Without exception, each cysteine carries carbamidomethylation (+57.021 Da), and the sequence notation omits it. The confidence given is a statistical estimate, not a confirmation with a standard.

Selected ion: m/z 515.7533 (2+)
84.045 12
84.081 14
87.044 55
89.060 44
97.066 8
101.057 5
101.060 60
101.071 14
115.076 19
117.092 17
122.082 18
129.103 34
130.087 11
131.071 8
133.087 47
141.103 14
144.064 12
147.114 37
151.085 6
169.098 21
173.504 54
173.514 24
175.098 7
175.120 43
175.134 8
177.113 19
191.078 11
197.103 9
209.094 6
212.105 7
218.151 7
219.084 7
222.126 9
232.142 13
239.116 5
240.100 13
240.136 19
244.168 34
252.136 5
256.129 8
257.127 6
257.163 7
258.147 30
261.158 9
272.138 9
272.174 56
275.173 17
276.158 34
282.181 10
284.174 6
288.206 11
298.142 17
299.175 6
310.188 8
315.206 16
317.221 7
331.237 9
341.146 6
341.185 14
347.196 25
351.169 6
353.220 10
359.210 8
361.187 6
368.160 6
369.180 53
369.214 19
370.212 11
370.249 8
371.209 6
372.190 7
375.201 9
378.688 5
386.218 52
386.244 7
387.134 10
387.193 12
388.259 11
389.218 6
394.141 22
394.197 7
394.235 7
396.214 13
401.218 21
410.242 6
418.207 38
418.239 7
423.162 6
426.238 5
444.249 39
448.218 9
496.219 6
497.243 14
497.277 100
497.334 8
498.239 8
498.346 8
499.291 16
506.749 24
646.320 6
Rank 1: QQQEQQNK, strong, 90%
Chemical formula: C40H67N15O17 | Calculated mass: 1029.4839 Da | Share of listed intensity explained: 13% | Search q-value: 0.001 | From protein: tRNA-aminoacylation cofactor ARC1 (ARC1, P46672) | Protein positions: 192-199 | Species: Saccharomyces cerevisiae
Interpreted peaks:
84.045 → imm E-H2O
84.081 → imm K-NH3
101.071 → a1+
129.103 → y1-H2O+
130.087 → y1-NH3+
147.114 → y1+
239.116 → b2-H2O+
240.100 → b2-NH3+
257.127 → b2+
261.158 → y2+
368.160 → b3-NH3+
371.209 → y3-H2O+
372.190 → y3-NH3+
378.688 → y6-H2O++
389.218 → y3+
496.219 → b4-H2O+
506.749 → precursor-H2O++
646.320 → y5+

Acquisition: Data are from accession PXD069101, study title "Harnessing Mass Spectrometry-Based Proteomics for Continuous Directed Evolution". Sample source (organism): Saccharomyces cerevisiae. Sample details: method: nano C18 LC, Orbitrap Fusion DDA, label-free. Peptides were produced with trypsin as the protease. Fragmentation was carried out by HCD.